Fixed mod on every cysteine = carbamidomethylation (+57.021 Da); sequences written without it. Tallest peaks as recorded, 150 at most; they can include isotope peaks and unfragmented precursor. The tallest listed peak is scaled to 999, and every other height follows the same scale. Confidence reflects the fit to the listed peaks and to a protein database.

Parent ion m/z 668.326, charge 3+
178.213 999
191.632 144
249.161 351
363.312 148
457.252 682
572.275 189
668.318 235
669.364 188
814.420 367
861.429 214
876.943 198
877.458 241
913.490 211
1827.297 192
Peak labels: 457.252 [y4+]; 572.275 [y5+]; 814.420 [y6+]; 913.490 [y7+]; 249.161 [a2+]
Sequence: IYQGSSGSYFVK[GG]DPQGR
How sure: fairly high, 90%
PTMs: a diglycine remnant of ubiquitin on K12 | Formula: C88H131N25O29 | Calculated monoisotopic mass: 2001.9545 Da | Explained intensity: 41% | Cleavages seen: 4 of 16 | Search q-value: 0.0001 | From protein: Phosphatidylinositol 4-kinase type 2-alpha (PI4K2A, Q9BTU6) | Residues: 130-146 | Observed mass: 2001.956 Da

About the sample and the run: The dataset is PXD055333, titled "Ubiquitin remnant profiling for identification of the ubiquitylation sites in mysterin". Source organism: Homo sapiens. HEK293T lysates trypsin-digested; K-ε-GG ubiquitin remnant peptides enriched (PTMScan kit); EASY-nLC 1200 C18 120-min gradient; Orbitrap Fusion Lumos DDA, HCD 30%. The digest was prepared with trypsin. Spectra from Orbitrap Fusion Lumos, fragmentation method HCD.